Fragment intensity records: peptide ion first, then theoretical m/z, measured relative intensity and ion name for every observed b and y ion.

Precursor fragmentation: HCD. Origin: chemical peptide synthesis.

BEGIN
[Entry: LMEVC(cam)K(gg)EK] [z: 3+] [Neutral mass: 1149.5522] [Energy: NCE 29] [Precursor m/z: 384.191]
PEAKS
147.113/29% y1
245.132/34% b2
276.155/32% y2
339.666/9% y4²⁺
374.174/29% b3
389.200/4% y5²⁺
518.293/58% y3
678.324/100% y4
777.392/60% y5
906.435/30% y6
END

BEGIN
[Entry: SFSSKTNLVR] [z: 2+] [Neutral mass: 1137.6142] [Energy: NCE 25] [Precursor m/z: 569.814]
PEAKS
175.119/19% y1
235.108/32% b2
274.187/5% y2
322.140/11% b3
365.732/4% y6²⁺
387.271/2% y3
409.172/3% b4
409.248/14% y7²⁺
452.764/100% y8²⁺
501.314/9% y4
526.298/18% y9²⁺
537.267/6% b5
602.362/51% y5
638.314/4% b6
730.457/15% y6
752.357/1% b7
817.489/22% y7
865.441/3% b8
904.521/51% y8
964.510/7% b9
END

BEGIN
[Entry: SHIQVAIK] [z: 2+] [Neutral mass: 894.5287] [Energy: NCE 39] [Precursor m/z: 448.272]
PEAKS
147.113/42% y1
225.098/100% b2
233.624/2% b4²⁺
260.197/14% y2
331.234/12% y3
338.182/36% b3
404.756/2% y7²⁺
430.302/6% y4
466.241/35% b4
558.361/3% y5
565.309/19% b5
636.346/7% b6
671.445/4% y6
END

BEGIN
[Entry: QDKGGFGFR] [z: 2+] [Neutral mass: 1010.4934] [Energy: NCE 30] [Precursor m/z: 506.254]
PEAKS
175.119/12% y1
244.093/5% b2
322.187/3% y2
379.209/14% y3
384.711/31% y7²⁺
442.225/11% y8²⁺
526.277/10% y4
583.299/22% y5
640.320/100% y6
768.415/35% y7
837.389/1% b8
883.442/9% y8
END

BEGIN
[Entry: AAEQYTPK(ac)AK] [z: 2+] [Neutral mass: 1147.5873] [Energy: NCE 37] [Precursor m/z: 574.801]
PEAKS
143.081/28% b2
147.113/3% y1
218.150/5% y2
272.124/7% b3
388.255/11% y3
400.183/1% b4
485.308/100% y4
586.356/30% y5
749.419/28% y6
877.478/8% y7
1006.520/3% y8
END

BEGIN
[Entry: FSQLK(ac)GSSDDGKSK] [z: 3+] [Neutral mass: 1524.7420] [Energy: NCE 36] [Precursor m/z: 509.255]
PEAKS
147.113/8% y1
210.134/5% y4²⁺
234.145/34% y2
235.108/18% b2
267.648/5% y5²⁺
323.682/2% b5²⁺
325.161/3% y6²⁺
362.240/7% y3
363.166/22% b3
368.677/10% y7²⁺
412.193/7% y8²⁺
419.261/46% y4
440.704/9% y9²⁺
476.250/18% b4
525.757/32% y10²⁺
534.288/43% y5
582.299/13% y11²⁺
649.315/32% y6
689.844/7% y13²⁺
703.377/2% b6
736.347/38% y7
823.379/24% y8
880.401/100% y9
1050.506/25% y10
1163.590/11% y11
END

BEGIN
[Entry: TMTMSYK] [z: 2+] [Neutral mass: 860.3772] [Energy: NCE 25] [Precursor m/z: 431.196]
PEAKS
147.113/4% y1
233.095/18% b2
310.176/5% y2
315.152/1% y5²⁺
334.143/3% b3
380.672/3% y6²⁺
397.208/11% y3
465.184/2% b4
528.249/9% y4
629.296/100% y5
760.337/13% y6
END

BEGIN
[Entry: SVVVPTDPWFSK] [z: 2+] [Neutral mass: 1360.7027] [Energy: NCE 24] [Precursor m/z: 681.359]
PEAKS
187.108/15% b2
286.176/58% b3
385.245/20% b4
489.240/26% y8²⁺
538.774/8% y9²⁺
664.345/8% y5
880.420/2% y7
977.473/100% y8
1076.541/14% y9
1175.609/8% y10
END